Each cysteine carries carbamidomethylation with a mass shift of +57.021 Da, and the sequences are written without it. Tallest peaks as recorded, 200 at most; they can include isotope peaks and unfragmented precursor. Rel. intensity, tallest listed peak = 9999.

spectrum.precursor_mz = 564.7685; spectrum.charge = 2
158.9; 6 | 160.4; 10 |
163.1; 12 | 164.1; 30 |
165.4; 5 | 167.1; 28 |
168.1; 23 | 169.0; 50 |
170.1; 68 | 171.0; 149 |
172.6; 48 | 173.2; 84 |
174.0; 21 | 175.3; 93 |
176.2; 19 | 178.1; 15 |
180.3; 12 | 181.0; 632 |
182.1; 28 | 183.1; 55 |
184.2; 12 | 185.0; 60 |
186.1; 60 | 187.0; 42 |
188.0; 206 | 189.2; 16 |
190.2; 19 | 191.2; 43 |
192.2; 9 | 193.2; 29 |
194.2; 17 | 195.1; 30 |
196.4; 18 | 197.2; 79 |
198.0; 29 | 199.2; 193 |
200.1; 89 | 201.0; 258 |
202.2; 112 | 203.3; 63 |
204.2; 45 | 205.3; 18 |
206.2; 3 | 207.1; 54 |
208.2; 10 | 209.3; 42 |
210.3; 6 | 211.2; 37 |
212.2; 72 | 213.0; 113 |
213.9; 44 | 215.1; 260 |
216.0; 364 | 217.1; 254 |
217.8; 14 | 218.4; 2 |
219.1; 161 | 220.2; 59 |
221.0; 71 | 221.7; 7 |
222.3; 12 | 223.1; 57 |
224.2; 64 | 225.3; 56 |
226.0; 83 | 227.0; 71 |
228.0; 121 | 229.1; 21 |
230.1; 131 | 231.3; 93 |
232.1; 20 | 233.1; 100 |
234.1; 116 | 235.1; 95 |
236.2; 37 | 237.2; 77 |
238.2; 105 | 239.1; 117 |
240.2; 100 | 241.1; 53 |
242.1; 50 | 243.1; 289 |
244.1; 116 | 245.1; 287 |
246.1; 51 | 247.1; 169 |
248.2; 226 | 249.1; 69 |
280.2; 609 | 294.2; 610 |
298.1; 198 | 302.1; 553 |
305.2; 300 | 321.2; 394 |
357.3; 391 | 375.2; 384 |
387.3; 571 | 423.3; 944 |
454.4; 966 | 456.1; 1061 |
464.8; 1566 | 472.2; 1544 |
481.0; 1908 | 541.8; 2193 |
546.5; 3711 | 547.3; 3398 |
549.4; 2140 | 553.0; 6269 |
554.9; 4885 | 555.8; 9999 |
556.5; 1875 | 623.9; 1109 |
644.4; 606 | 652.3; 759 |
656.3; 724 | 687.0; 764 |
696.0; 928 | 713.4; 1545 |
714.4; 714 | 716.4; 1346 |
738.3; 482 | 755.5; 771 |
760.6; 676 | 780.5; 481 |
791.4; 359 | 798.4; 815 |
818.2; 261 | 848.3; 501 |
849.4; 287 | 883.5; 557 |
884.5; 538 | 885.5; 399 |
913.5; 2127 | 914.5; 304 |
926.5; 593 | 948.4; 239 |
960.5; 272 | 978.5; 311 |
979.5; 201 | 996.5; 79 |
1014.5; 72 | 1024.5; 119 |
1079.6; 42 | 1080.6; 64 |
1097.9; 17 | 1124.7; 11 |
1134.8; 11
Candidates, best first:
1) NTDEM[Oxidation]VELR[Label:13C(6)]	weak, 45%
Assignments: 181.0 y_1; 188.0 a_2; 216.0 b_2; 294.2 y_2; 423.3 y_3; 555.8 precursor-H2O^2+; 652.3 y_5-NH3; 780.5 y_6-H2O; 798.4 y_6; 818.2 b_7-NH3; 913.5 y_7; 914.5 y_7 13C; 948.4 b_8

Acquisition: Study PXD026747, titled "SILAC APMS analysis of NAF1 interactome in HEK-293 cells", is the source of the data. This sample is of Homo sapiens origin. Sample details: strain: Flp-In T-REx 293; material: cells; time: 3 h induction. Protease used: trypsin. For these measurements the instrument was LTQ Orbitrap Elite. Low-resolution MS/MS; allow 0.5 m/z on fragment masses.